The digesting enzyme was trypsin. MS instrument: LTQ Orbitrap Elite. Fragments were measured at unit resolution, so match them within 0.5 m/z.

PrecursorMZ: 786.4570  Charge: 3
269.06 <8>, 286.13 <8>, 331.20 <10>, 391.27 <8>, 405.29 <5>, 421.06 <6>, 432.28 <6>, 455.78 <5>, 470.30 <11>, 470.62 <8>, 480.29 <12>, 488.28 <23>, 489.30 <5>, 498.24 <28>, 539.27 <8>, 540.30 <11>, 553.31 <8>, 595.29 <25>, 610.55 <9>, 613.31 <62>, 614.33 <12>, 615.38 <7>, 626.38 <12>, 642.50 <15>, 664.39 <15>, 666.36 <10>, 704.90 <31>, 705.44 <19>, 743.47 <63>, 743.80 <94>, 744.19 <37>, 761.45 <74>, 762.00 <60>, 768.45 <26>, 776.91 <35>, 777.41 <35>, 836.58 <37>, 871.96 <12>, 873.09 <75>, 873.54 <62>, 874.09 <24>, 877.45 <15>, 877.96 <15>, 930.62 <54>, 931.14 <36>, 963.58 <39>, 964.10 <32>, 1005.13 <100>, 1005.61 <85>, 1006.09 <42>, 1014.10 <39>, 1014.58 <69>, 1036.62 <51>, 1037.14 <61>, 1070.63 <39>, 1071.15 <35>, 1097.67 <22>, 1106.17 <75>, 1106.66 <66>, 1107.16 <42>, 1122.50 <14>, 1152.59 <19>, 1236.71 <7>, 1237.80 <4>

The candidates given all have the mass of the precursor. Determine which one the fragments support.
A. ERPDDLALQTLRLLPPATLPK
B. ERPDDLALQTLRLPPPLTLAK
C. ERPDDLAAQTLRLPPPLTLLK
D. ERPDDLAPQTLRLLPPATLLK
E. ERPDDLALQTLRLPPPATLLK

ERPDDLALQTLRLPPPLTLAK, candidate B. Matches among the b and y ions: 13 for A, 19 for B, 9 for C, 9 for D and 14 for E.

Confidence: 99%
Peak identities:
b2-NH3 269.06
b2 286.13
y3 331.20
y4 432.28
b8^2 455.78
b12^3 470.62
b4-H2O 480.29
b4 498.24
y10^2 553.31
b5-H2O 595.29
b5 613.31
b5 iso1 614.33
y6 642.50
b12^2 704.90
y20^3 743.80
b13^2 761.45
y8 836.58
y16^2 873.09
y17^2 930.62
b17^2 963.58
b18^2 1014.10
y19^2 1036.62
b19^2 1070.63
b20^2 1106.17